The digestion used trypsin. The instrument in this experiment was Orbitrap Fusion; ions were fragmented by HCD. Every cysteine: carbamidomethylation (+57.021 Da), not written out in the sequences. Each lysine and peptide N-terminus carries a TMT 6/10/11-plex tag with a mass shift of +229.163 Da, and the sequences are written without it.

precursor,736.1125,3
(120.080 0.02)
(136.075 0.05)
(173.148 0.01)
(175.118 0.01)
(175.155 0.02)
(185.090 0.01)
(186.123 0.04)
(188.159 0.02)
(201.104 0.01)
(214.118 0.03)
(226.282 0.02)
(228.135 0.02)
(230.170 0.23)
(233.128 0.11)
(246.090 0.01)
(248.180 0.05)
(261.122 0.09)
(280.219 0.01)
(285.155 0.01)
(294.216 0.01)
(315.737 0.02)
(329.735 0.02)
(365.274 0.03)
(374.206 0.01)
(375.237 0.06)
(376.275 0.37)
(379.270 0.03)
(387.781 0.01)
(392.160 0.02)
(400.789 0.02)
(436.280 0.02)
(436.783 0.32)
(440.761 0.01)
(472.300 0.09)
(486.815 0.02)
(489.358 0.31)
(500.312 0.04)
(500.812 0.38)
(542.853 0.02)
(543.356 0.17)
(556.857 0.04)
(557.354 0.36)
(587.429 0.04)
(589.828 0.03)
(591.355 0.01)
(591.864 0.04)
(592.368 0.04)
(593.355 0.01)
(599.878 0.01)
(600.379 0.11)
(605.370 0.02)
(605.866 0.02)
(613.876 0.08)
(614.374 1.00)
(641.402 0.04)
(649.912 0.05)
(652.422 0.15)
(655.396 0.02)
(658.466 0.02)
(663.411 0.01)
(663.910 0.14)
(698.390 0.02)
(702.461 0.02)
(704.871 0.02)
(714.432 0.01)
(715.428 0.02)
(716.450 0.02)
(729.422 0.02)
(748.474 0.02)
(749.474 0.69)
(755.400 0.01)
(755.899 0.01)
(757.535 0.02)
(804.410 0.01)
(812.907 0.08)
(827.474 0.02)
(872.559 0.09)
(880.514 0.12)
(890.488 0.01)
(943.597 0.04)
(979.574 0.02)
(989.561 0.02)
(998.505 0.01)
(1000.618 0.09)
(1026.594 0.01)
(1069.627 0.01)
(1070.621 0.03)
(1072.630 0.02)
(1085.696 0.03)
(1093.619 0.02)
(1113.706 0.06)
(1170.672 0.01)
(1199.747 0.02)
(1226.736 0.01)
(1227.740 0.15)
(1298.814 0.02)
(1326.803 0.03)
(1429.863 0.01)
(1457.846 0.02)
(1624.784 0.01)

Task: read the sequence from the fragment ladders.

The neutral mass of the precursor (m/z 736.1125, 3+) is 2205.316 Da.

y series from the C-terminal end, starting value H2O + H+ (19.018):
y1 376.275: +357.257 = K(+229.16)
y2 489.358: +113.083 = L/I
y3 652.422: +163.064 = Y
y4 749.474: +97.052 = P
y5 880.514: +131.040 = M
y6 979.574: +99.060 = V
y7 1093.619: +114.045 = N
Mass difference, last y ion to MH+: 1112.70 = a gap (residues unknown)

b series, read from the N-terminus, starting from a proton (1.007):
b1 587.429: +586.422 = K(+229.16) with the terminal +229.16
b2 658.466: +71.037 = A
b3 757.535: +99.069 = V
b4 872.559: +115.024 = D
b5 943.597: +71.038 = A
b6 1000.618: +57.021 = G
b7 1113.706: +113.088 = L/I
b8 1227.740: +114.034 = N
b9 1326.803: +99.063 = V
b10 1457.846: +131.043 = M

KAVDAGLNVMPYIK matches; calculated mass 2205.316 Da. These steps cannot tell L from I.

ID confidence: almost certain
Marked peaks:
136.075  imm Y
186.123  internal-NV-CO
214.118  internal-NV
228.135  internal-LN
230.170  intact tag
233.128  internal-PY-CO
261.122  internal-PY
285.155  internal-GLN
294.216  b1(2+)
329.735  b2(2+)
374.206  internal-PYI
375.237  y4(2+)
376.275  y1
379.270  b3(2+)
392.160  internal-MPY
436.783  b4(2+)
440.761  y5(2+)
472.300  b5(2+)
489.358  y2
500.812  b6(2+)
557.354  b7(2+)
587.429  b1
605.370  b8-H2O(2+)
605.866  b8-NH3(2+)
614.374  b8(2+)
652.422  y3
655.396  b9-NH3(2+)
658.466  b2
663.910  b9(2+)
729.422  b10(2+)
749.474  y4
757.535  b3
872.559  b4
880.514  y5
943.597  b5
979.574  y6
1000.618  b6
1093.619  y7
1113.706  b7
1199.747  a8
1227.740  b8
1298.814  a9
1326.803  b9
1429.863  a10
1457.846  b10